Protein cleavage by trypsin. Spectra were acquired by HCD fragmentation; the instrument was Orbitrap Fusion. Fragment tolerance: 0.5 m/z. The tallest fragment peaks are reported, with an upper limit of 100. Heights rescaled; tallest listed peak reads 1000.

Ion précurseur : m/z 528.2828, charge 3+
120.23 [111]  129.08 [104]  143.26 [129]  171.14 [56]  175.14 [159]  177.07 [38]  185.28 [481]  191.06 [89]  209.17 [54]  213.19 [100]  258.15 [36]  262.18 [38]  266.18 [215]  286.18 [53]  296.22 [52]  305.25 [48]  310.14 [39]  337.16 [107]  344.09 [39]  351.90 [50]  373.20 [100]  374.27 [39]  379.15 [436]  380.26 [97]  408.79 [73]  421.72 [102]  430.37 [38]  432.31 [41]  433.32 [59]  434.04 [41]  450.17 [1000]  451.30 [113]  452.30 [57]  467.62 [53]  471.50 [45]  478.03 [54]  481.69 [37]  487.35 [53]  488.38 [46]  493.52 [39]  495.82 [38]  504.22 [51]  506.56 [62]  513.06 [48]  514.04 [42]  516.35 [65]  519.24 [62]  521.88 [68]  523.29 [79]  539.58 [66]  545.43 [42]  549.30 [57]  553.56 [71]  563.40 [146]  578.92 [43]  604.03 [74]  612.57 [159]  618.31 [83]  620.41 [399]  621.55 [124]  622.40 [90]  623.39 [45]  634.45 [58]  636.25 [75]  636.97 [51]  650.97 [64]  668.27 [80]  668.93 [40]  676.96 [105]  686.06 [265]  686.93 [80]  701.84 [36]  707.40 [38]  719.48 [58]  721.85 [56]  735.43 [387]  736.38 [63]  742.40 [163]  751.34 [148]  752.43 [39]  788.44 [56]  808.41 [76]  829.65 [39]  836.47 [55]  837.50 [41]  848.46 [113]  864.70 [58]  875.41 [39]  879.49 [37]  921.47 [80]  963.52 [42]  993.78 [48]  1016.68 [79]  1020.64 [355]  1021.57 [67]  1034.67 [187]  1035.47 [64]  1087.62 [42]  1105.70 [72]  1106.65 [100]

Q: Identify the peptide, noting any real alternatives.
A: VLGAHAGELDGIAGFR 99%

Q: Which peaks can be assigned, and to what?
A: F immonium 120.23; y1 175.14; a2 185.28; b2 213.19; y2-NH3 305.25; y3 379.15; y3 iso1 380.26; y4-H2O 432.31; y4 450.17; y4 iso1 451.30; b6 549.30; y5 563.40; y6 620.41; y6 iso1 621.55; y14-H2O++ 676.96; y14++ 686.06; y7 or b8 735.43; y15++ 742.40; y8 or b9 848.46; b10 963.52; b11 1020.64; b11 iso1 1021.57; y10 1034.67; y10 iso1 1035.47; y11 1105.70

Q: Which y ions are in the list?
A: y1, y3, y4, y5, y6, y10, y11, y14 and y15.